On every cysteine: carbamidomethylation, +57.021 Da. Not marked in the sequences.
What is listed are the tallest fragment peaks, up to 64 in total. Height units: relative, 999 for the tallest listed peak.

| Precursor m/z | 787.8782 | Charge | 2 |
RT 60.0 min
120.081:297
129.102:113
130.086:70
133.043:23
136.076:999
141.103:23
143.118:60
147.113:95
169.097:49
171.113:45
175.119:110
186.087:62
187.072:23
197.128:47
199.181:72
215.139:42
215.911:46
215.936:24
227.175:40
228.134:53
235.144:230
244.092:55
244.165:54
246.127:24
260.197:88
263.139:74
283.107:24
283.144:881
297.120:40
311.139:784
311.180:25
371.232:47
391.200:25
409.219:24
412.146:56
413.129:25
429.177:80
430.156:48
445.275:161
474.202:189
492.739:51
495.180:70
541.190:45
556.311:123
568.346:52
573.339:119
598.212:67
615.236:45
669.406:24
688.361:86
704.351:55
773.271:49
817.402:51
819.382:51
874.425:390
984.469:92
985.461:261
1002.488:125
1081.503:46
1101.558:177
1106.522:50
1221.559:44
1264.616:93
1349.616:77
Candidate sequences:
* YFYVQGEDQGQLK (99%)
Modifications: none
Formula: C72H103N17O23
Precursor error: +0.4 ppm
Bond coverage: 10 of 12
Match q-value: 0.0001
Fragment matches:
120.081:297 [imm. F]
129.102:113 [y1-H2O]
130.086:70 [y1-NH3]
133.043:23 [?]
136.076:999 [imm. Y]
141.103:23 [?]
143.118:60 [?]
147.113:95 [y1]
169.097:49 [?]
171.113:45 [?]
175.119:110 [?]
186.087:62 [internal QG]
187.072:23 [internal GE]
197.128:47 [?]
199.181:72 [?]
215.139:42 [?]
215.911:46 [?]
215.936:24 [?]
227.175:40 [?]
228.134:53 [internal VQ]
235.144:230 [internal YV-CO]
244.092:55 [internal DQ]
244.165:54 [?]
246.127:24 [?]
260.197:88 [y2]
263.139:74 [internal YV]
283.107:24 [?]
283.144:881 [a2]
297.120:40 [?]
311.139:784 [b2]
311.180:25 [?]
371.232:47 [y3-NH3]
391.200:25 [internal YVQ]
409.219:24 [?]
412.146:56 [?]
413.129:25 [?]
429.177:80 [?]
430.156:48 [internal QGED]
445.275:161 [y4]
474.202:189 [b3]
492.739:51 [y9-H2O++]
495.180:70 [?]
541.190:45 [?]
556.311:123 [y5-NH3]
568.346:52 [?]
573.339:119 [y5]
598.212:67 [?]
615.236:45 [?]
669.406:24 [?]
688.361:86 [y6]
704.351:55 [?]
773.271:49 [?]
817.402:51 [y7]
819.382:51 [?]
874.425:390 [y8]
984.469:92 [y9-H2O]
985.461:261 [y9-NH3]
1002.488:125 [y9]
1081.503:46 [?]
1101.558:177 [y10]
1106.522:50 [?]
1221.559:44 [?]
1264.616:93 [y11]
1349.616:77 [?]

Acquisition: Species sampled: Mus musculus. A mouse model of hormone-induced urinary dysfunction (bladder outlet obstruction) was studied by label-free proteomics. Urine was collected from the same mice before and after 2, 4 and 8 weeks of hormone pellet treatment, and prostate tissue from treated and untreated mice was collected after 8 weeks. Recorded for this sample: material: prostate; treatment: untreated; time: 8 weeks. The proteins had been digested by trypsin. Precursors were fragmented using HCD; instrument: Q Exactive.